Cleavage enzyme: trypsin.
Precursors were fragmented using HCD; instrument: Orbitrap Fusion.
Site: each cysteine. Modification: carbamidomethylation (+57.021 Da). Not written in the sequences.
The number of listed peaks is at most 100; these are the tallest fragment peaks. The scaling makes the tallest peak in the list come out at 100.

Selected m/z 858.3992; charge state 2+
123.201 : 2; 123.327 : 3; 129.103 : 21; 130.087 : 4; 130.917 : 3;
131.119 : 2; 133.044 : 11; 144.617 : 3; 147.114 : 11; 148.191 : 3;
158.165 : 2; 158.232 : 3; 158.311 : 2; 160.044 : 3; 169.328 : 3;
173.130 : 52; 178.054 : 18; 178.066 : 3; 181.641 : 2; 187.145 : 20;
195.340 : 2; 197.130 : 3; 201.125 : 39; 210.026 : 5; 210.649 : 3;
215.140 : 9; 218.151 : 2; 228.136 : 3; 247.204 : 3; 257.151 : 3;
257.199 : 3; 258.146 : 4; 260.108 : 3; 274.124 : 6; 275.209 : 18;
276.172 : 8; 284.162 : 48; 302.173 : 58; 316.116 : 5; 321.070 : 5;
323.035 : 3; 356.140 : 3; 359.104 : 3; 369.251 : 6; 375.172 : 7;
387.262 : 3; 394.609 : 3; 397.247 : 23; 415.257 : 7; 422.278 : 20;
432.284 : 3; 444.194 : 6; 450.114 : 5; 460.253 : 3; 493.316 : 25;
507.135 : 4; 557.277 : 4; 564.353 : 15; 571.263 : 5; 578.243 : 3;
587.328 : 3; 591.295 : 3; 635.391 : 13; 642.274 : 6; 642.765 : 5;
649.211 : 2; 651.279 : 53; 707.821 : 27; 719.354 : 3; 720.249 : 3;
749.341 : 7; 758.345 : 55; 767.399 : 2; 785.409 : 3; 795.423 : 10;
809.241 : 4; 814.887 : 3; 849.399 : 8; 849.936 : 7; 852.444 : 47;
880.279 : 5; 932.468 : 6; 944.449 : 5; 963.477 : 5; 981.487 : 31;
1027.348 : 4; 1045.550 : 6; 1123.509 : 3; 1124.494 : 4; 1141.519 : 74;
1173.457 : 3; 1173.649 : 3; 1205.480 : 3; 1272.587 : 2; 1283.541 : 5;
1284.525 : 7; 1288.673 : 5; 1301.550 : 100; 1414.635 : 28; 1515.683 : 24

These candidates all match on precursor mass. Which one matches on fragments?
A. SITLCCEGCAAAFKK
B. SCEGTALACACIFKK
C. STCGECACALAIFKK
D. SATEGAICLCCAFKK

A fits best. A count of matched b and y ions gives 21 for A, 4 for B, 4 for C and 5 for D.

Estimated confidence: 0.99
Peak assignments: y1-H2O 129.103, y1-NH3 130.087, imm. C(cam) 133.044, y1 147.114, a2 173.130, int(IT-CO) 187.145, int(IT-H2O) 197.130, b2 201.125, int(IT) 215.140, y2-H2O 257.199, int(LC) 274.124, y2 275.209, int(FK) 276.172, b3-H2O 284.162, b3 302.173, int(CC) 321.070, int(TLC) 375.172, a4 387.262, b4-H2O 397.247, b4 415.257, y3 422.278, int(CCE) 450.114, y4 493.316, int(CCEG) 507.135, b5-H2O 557.277, y5 564.353, y10^2 571.263, y6 635.391, y11-H2O^2 642.274, y11-NH3^2 642.765, y11^2 651.279, y12^2 707.821, y13-H2O^2 749.341, y13^2 758.345, y7 795.423, y14^2 814.887, p-H2O^2 849.399, y8 852.444, y9-H2O 963.477, y9 981.487, y10-H2O 1123.509, y10-NH3 1124.494, y10 1141.519, b11-H2O 1205.480, y11-H2O 1283.541, y11-NH3 1284.525, y11 1301.550, y12 1414.635, y13 1515.683
Further peaks fit a co-eluting peptide: EGEIDKLNVQMNQAK, charge 2, m/z 858.93; its peaks: y2 218.151, b3 316.116, y4 460.253, y5 591.295, y6 719.354, b7 785.409, y8 932.468, y9 1045.550, y10 1173.649, y11 1288.673